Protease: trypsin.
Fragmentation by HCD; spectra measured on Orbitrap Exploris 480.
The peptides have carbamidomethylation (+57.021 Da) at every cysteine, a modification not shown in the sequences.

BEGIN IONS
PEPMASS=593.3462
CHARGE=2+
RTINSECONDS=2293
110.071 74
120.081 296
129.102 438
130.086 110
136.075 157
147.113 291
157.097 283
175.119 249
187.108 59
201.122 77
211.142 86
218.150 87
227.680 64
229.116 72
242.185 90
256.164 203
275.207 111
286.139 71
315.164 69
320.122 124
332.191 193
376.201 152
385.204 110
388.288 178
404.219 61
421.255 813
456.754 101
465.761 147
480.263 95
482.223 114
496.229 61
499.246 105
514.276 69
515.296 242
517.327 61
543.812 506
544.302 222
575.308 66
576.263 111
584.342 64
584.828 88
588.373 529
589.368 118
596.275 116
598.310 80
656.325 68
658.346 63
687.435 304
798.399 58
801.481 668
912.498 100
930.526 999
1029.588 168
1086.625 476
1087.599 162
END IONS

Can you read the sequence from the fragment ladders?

The precursor sits at m/z 593.3462 with charge 2+, so the neutral mass is 1184.678 Da.

y series | from C-terminus | start H2O + H+ (19.018):
y1 147.113: +128.095 = K
y2 275.207: +128.094 = K
y3 388.288: +113.081 = L/I
y4 517.327: +129.039 = E
y5 588.373: +71.046 = A
y6 687.435: +99.062 = V
y7 801.481: +114.046 = N
y8 930.526: +129.045 = E
y9 1029.588: +99.062 = V
y10 1086.625: +57.037 = G
Last y -> MH+ (whole peptide): 99.06 = V

b-ion ladder, read starting at the N-terminus, from a single proton (1.007):
b 157.097: +156.090 = perhaps R, or G + V (order unknown)
b 256.164: +99.067 = V
b 385.204: +129.040 = E
b 499.246: +114.042 = N
b 598.310: +99.064 = V
b 798.399: +200.089 = perhaps A + E (order unknown)
From the last b ion to the whole peptide (MH+ - H2O): 369.28 = a gap, left open

Answer: the peptide is VGVENVAELKK, with calculated mass 1184.676 Da. The ladders do not distinguish L from I.

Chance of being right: 0.99
Fragment assignments: 147.113 is y1, 275.207 is y2, 388.288 is y3, 517.327 is y4, 588.373 is y5, 687.435 is y6, 801.481 is y7, 930.526 is y8, 465.761 is y8^2+, 1029.588 is y9, 515.296 is y9^2+, 1086.625 is y10, 543.812 is y10^2+, 157.097 is b2, 256.164 is b3, 385.204 is b4, 499.246 is b5, 598.310 is b6, 798.399 is b8, 130.086 is y1-NH3, 912.498 is y8-H2O, 456.754 is y8-H2O^2+, 482.223 is b5-NH3, 129.102 is a2, 584.342 is p-H2O^2+, 584.828 is p-NH3^2+, 201.122 is VE-CO internal, 229.116 is VE internal, 242.185 is LK internal, 286.139 is GVE internal